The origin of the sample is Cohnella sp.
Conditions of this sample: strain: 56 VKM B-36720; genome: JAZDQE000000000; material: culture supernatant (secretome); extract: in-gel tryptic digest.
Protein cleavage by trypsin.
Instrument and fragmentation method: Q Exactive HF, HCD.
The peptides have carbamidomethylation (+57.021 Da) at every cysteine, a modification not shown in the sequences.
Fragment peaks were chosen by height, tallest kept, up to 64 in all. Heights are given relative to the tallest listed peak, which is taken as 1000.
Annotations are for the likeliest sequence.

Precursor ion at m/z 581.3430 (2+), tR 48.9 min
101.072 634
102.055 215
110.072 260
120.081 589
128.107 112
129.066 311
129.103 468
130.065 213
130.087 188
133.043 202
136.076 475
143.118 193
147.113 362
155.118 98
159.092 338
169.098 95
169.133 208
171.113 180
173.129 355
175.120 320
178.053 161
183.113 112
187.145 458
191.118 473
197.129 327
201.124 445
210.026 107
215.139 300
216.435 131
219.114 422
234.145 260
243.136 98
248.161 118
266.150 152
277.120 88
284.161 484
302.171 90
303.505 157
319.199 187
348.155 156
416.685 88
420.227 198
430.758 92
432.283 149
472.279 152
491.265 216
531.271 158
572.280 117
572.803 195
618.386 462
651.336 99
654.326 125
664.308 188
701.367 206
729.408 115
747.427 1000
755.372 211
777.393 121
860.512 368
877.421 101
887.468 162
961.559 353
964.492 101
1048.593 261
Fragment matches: 747.427 [y7]; 284.161 [b3-H2O]; 129.103 [y1-H2O]; 618.386 [y6]; 201.124 [b2]; 860.512 [y8]; 147.113 [y1]; 173.129 [a2]; 961.559 [y9]; 1048.593 [y10]; 102.055 [imm(E)]; 130.087 [y1-NH3]; 319.199 [y3]; 472.279 [y9-H2O 2+]; 432.283 [y4]; 248.161 [y2]; 183.113 [b2-H2O]; 430.758 [y8 2+]; 302.171 [b3]
Top candidate: LSTIESVIATK, near certain, 99%
Mods: none
Formula: C51H92N12O18
Calculated monoisotopic mass: 1160.6653 Da
Mass error: +5.3 ppm
Bond coverage: 9 of 10
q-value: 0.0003
Neutral mass: 1160.671 Da